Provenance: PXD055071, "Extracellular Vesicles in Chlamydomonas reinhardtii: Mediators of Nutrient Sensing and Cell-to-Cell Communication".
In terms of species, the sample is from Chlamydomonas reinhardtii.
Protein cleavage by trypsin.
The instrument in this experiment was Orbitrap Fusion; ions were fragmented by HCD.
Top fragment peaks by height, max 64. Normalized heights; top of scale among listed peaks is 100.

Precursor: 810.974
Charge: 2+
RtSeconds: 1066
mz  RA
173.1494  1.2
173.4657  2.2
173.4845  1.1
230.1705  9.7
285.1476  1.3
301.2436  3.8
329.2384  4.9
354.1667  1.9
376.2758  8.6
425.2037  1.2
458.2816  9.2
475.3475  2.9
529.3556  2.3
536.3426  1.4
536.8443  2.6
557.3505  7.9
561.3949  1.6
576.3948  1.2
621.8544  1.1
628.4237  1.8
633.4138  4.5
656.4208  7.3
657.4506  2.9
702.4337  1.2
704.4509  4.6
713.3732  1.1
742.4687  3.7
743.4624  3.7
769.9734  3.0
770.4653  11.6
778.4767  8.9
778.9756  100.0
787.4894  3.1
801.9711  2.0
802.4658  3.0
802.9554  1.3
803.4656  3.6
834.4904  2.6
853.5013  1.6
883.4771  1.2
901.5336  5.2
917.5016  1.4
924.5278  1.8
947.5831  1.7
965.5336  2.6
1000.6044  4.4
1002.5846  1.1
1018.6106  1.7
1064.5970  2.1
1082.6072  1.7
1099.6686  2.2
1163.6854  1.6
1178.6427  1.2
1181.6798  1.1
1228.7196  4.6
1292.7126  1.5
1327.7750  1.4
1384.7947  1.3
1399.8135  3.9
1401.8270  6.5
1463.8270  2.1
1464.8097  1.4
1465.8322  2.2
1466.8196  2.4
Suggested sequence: [+229.1629]-VEVVNM[+15.9949]AGTVK[+229.1629]
Probability correct: 99%
Could also be: nothing close
Molecular formula: C65[13C]8H127N15[15N]2O21S
Theoretical neutral mass: 1619.9322 Da
Matched intensity: 75%
Cleavages seen: 10 of 10
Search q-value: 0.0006
Residues whose order the peaks leave open: none
Labelled peaks: 376.2758 is y1, 475.3475 is y2, 576.3948 is y3, 633.4138 is y4, 704.4509 is y5, 965.5336 is y7, 1064.5970 is y8, 1163.6854 is y9, 1292.7126 is y10, 329.2384 is b1, 458.2816 is b2, 557.3505 is b3, 656.4208 is b4, 770.4653 is b5, 917.5016 is b6, 787.4894 is y6-64, 901.5336 is y7-64, 1000.6044 is y8-64, 1099.6686 is y9-64, 1228.7196 is y10-64, 853.5013 is b6-64, 1082.6072 is b9-64, 1181.6798 is b10-64, 301.2436 is a1, 529.3556 is a3, 628.4237 is a4, 742.4687 is a5, 778.9756 is precursor-64^2+, 801.9711 is precursor-18^2+, 802.4658 is precursor-17^2+, 230.1705 is cleaved tag